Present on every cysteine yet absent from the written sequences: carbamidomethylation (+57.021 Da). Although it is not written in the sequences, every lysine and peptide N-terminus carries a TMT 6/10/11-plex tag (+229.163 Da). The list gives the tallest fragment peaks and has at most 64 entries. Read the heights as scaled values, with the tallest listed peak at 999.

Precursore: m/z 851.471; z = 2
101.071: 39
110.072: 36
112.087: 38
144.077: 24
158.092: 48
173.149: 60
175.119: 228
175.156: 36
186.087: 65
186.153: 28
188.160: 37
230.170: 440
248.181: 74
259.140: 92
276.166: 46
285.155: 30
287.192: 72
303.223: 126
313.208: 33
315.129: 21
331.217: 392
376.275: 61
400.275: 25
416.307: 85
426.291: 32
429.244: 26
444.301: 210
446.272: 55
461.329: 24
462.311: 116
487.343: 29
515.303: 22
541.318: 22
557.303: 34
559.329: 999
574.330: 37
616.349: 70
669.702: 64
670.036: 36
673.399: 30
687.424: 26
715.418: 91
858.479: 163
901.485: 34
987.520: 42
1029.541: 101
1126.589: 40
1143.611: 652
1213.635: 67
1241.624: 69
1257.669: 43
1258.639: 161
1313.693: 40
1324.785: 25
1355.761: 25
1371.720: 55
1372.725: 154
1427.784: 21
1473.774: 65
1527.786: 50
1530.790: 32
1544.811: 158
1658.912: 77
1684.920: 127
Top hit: TLDGVEGQVQGITR 99%
Intensity explained: 73%
Measured neutral mass: 1700.927 Da
Order not fixed by the main ion series: none
Ions assigned: Q immonium at 101.071, R-NH3 immonium at 112.087, y1-NH3 at 158.092, y1 at 175.119, internal GQ at 186.087, cleaved tag at 230.170, y2-NH3 at 259.140, y2 at 276.166, internal GQV at 285.155, a1 at 303.223, internal EGQ at 315.129, b1 at 331.217, a2 at 416.307, b2-H2O at 426.291, y4-NH3 at 429.244, b2 at 444.301, y4 at 446.272, b3-H2O at 541.318, y5-NH3 at 557.303, b3 at 559.329, y5 at 574.330, b4 at 616.349, y6 at 673.399, a5 at 687.424, b5 at 715.418, y8 at 858.479, b7 at 901.485, y9 at 987.520, b8 at 1029.541, y11-NH3 at 1126.589, y11 at 1143.611, y12 at 1258.639, b11 at 1313.693, y13 at 1371.720

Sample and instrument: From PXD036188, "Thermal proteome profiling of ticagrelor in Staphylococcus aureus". The analysed material came from Staphylococcus aureus. Sample details: tmt mix: ticagrelor doses and temperatures (2D thermal proteome profiling). Proteins were proteolysed with trypsin. Instrument of acquisition: Q Exactive.